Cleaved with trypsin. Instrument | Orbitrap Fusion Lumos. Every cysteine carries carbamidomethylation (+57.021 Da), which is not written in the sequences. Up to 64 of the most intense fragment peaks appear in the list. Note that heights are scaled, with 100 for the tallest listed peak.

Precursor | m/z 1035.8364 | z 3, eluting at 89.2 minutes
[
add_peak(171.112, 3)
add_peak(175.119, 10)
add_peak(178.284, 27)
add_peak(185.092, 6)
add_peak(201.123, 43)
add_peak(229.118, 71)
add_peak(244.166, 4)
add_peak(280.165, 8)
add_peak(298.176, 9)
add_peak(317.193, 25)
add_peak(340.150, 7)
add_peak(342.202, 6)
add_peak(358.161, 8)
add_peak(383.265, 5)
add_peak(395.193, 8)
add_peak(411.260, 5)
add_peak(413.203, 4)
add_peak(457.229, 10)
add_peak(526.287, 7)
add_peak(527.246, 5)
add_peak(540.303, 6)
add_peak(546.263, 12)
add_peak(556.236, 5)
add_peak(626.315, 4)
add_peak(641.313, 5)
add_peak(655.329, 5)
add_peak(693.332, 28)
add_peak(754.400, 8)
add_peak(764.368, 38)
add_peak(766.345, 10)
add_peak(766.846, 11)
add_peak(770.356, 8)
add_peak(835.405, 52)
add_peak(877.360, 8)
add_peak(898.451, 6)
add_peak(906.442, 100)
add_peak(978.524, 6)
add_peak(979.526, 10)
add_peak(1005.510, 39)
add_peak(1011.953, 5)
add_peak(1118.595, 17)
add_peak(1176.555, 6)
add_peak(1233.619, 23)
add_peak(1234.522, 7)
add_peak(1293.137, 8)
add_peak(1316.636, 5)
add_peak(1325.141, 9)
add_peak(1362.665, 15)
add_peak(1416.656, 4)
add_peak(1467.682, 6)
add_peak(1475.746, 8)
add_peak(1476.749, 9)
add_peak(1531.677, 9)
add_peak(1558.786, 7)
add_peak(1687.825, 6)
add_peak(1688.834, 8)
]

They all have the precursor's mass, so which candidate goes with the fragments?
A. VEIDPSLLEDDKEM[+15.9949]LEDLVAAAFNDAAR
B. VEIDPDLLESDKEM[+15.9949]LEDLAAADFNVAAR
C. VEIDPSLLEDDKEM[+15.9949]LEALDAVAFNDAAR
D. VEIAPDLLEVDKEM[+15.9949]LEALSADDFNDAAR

A
How many b and y ions does each candidate match? 19 for A, 11 for B, 15 for C and 6 for D.

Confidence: 99%
Interpreted peaks:
  171.112 internal VA
  175.119 y1
  185.092 internal PS
  201.123 a2
  229.118 b2
  280.165 internal PSL-H2O
  298.176 internal PSL
  317.193 y3
  340.150 internal EID-H2O
  342.202 b3
  358.161 internal EID
  411.260 internal PSLL
  413.203 internal IDPS
  457.229 b4
  540.303 internal PSLLE
  546.263 y5
  641.313 b6
  655.329 internal PSLLED
  693.332 y6
  754.400 b7
  764.368 y7
  835.405 y8
  906.442 y9
  1005.510 y10
  1118.595 y11
  1176.555 y21²⁺
  1233.619 y12
  1293.137 y24-CH4SO²⁺
  1316.636 y24-NH3²⁺
  1325.141 y24²⁺
  1362.665 y13
  1475.746 y14
  1476.749 y14+i
  1558.786 y15-CH4SO
  1687.825 y16-CH4SO
  1688.834 y16-CH4SO+i